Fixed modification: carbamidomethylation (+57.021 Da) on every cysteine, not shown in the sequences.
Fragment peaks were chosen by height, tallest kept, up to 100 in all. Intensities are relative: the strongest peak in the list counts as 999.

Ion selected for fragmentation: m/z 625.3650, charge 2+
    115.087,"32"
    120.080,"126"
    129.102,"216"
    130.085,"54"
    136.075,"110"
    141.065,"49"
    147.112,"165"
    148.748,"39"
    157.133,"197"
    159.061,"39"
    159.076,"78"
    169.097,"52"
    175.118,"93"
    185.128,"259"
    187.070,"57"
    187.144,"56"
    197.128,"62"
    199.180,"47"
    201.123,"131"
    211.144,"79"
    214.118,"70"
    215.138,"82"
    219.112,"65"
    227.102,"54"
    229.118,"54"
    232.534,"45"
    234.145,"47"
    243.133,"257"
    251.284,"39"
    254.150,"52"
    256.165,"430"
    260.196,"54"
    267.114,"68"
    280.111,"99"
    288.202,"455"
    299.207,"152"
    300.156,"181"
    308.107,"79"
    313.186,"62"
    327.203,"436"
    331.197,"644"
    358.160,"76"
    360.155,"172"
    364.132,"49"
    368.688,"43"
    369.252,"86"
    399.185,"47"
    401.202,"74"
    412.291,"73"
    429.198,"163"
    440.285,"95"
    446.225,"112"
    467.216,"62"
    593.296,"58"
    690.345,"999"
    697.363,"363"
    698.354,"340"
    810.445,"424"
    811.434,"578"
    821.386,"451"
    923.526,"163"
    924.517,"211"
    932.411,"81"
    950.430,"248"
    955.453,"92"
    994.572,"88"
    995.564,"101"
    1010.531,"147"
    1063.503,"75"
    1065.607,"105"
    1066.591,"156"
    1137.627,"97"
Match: ALAAYRASLVSK
Assignment confidence: fairly confident, 90%
Formula: C56H96N16O16
Explained intensity: 22%
Cleavages seen: 5 of 11
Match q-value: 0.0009
Neutral mass: 1248.715 Da
Order taken from the database: A1-L2, Y5-V10
Peak assignments: 129.10 is y1-H2O, 130.09 is y1-NH3, 136.08 is immonium Y, 147.11 is y1, 157.13 is a2, 185.13 is b2, 234.15 is y2, 256.17 is b3, 299.21 is a4, 327.20 is b4, 923.53 is y8, 994.57 is y9, 1065.61 is y10
Looks chimeric with: ADIEMPFDPSK/2 at m/z 625.29, with 187.07 is b2, 300.16 is b3, 331.20 is y3, 429.20 is b4, 446.23 is y4, 593.30 is y5, 690.35 is y6, 821.39 is y7, 950.43 is y8

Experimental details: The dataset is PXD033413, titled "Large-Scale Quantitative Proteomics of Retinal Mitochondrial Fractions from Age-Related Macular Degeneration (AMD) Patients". Sampled organism(s): Homo sapiens. Conditions of this sample: material: retinal pigment epithelium, organelle-enriched fraction; clinical group: no AMD (Minnesota Grading System stage 1). Proteolysis: trypsin. Instrument | Orbitrap Fusion Lumos.